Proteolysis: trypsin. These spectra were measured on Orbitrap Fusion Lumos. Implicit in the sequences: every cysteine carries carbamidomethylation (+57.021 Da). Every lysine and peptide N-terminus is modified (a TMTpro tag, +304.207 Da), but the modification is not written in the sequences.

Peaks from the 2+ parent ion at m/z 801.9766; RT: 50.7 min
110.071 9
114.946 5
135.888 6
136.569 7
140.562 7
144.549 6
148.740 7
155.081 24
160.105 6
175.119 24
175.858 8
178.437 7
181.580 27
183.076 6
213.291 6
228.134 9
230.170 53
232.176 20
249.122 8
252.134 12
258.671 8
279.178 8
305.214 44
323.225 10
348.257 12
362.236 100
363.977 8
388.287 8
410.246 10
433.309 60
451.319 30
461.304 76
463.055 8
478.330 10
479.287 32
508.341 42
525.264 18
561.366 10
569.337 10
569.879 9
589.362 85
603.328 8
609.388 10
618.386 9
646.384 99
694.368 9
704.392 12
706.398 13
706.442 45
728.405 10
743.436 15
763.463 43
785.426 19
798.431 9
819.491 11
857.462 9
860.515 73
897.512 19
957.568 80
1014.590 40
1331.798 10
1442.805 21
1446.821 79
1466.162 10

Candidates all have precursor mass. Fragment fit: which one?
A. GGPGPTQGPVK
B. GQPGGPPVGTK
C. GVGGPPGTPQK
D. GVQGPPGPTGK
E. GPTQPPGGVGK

It is D, GVQGPPGPTGK. Matched b and y ions per candidate: 2 for A, 4 for B, 3 for C, 15 for D and 3 for E.

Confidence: 99%
Labelled peaks: y1 = 451.319 | y2 = 508.341 | y3 = 609.388 | y4 = 706.442 | y5 = 763.463 | y6 = 860.515 | y7 = 957.568 | y7^2+ = 479.287 | y8 = 1014.590 | b1 = 362.236 | b2 = 461.304 | b3 = 589.362 | b4 = 646.384 | b5 = 743.436 | b7 = 897.512 | a2 = 433.309 | a3 = 561.366 | a4 = 618.386 | int. GP = 155.081 | int. VQ = 228.134 | int. GPP = 252.134 | whole tag = 305.214